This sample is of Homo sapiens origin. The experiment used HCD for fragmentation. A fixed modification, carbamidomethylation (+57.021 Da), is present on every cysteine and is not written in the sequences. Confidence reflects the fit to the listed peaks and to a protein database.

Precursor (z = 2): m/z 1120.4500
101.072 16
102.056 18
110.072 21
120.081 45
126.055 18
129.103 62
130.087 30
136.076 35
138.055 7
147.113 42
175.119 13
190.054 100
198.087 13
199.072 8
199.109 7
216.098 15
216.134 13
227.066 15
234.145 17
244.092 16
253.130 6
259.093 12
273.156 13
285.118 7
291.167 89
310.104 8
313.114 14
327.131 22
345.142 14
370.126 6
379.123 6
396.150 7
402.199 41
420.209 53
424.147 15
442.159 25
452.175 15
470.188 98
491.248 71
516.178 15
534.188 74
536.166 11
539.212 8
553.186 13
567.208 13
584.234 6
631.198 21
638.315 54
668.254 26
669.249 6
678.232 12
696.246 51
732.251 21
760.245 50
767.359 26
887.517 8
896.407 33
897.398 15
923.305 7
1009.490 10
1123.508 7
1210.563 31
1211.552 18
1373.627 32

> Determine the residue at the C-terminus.
Lysine, symbol K.

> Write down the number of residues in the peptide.
A total of 19 residues.

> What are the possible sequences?
- TMEDM(+15.99)NEYSNIEEFAEGSK (very likely)
- TM(+15.99)EDMNEYSNIEEFAEGSK (long shot)

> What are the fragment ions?
ion	m/z
y1	147.113
y2	234.145
y3	291.167
y4	420.209
y5	491.248
y6	638.315
y7	767.359
y8	896.407
y9	1009.490
y11	1210.563
y12	1373.627
y1-H2O	129.103
y1-NH3	130.087
y2-H2O	216.134
y3-H2O	273.156
y4-H2O	402.199
internal NE-CO	216.098
internal NE	244.092
internal EE	259.093
internal AEGS	345.142
E immonium	102.056
F immonium	120.081
Y immonium	136.076

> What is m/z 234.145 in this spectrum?
Assignment for m/z 234.145: y2, i.e. the last 2 residues (SK), charge 1+.